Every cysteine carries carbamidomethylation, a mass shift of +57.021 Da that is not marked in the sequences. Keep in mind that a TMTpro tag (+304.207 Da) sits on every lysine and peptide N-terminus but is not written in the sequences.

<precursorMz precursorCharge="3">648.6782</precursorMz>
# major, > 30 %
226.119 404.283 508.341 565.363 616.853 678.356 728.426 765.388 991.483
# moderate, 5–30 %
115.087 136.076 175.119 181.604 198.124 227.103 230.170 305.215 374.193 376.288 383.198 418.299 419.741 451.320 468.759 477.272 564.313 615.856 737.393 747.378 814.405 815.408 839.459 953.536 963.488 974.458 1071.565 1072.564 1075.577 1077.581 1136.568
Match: VCNSPEPQYGGK
Posterior probability: 99%
Chemical formula: C72[13C]14H136N18[15N]4O26S | Mass error: +3.1 ppm | Bonds covered: 9 of 11 | Source protein: Thrombospondin-2 (Thbs2, Q03350) | Location: 520-531 | Observed mass: 1943.013 Da | Residues the ladder does not order: P5-E6, P7-Q8
Fragment ions: 451.32: y1+, 508.34: y2+, 565.36: y3+, 728.43: y4+, 953.54: y6+, 477.27: y6++, 404.28: b1+, 564.31: b2+, 678.36: b3+, 765.39: b4+, 991.48: b6+, 839.46: y5-NH3+, 468.76: y6-NH3++, 747.38: b4-H2O+, 974.46: b6-NH3+, 376.29: a1+, 737.39: a4+, 963.49: a6+, 198.12: int(PQ-CO), 226.12: int(PQ), 227.10: int(PE), 136.08: imm. Y, 305.22: intact tag

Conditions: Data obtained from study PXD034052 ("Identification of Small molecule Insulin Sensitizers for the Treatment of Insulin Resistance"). organism=Mus musculus. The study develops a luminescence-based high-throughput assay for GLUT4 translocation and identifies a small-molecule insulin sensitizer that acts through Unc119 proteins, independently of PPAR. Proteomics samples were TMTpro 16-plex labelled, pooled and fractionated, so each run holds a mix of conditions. The sample: multiplex: pooled TMTpro-16plex channels of mixed experimental conditions. The protease used was trypsin. Fragmentation by HCD; spectra measured on Orbitrap Eclipse.